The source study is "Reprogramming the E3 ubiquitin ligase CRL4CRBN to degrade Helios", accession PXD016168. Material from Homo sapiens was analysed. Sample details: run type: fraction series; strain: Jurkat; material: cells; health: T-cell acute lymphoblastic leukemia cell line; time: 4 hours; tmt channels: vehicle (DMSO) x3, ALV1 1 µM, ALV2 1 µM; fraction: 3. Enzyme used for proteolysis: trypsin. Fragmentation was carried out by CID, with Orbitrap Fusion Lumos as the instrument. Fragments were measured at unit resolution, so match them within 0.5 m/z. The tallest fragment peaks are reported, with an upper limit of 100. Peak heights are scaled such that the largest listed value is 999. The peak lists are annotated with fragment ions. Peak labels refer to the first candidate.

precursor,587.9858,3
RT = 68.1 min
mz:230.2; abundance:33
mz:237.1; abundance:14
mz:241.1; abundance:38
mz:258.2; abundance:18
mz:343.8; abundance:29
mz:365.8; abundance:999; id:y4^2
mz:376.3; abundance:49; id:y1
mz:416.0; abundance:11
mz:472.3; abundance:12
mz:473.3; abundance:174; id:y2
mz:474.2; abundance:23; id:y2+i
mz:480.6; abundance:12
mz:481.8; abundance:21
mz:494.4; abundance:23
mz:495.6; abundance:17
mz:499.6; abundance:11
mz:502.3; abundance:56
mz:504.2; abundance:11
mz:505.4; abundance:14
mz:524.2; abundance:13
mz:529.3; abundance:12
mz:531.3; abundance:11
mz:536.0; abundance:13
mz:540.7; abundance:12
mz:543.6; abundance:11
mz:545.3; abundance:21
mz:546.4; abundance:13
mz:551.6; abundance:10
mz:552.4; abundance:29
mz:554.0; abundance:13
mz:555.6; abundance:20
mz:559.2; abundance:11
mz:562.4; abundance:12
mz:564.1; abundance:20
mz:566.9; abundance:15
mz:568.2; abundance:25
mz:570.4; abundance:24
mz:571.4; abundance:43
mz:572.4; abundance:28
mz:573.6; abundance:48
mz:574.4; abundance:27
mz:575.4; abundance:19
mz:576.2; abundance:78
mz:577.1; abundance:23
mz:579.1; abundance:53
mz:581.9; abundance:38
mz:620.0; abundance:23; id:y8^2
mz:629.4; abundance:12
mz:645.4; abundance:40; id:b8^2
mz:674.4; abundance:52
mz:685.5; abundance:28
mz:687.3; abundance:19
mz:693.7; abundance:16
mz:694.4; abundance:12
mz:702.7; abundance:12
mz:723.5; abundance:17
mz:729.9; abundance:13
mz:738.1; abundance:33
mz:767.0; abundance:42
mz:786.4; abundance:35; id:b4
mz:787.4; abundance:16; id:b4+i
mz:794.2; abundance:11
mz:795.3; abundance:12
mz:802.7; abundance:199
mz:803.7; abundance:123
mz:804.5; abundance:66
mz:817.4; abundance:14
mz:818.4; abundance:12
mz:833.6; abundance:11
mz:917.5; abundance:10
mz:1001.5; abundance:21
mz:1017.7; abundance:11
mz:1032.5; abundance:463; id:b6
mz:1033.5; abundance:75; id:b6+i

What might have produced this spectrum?
[+229.1629]-YMYVMDTRPK[+229.1629]
Probability correct: 99%
Close rivals: none in contention

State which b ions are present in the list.
b4, b6 and b8.

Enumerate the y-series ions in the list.
y1, y2, y4 and y8.

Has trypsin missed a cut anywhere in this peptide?
The peptide contains none.

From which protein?
Phosphatidylinositol-3,5-bisphosphate 3-phosphatase MTMR6 (MTMR6, Q9Y217), residues 233 to 242.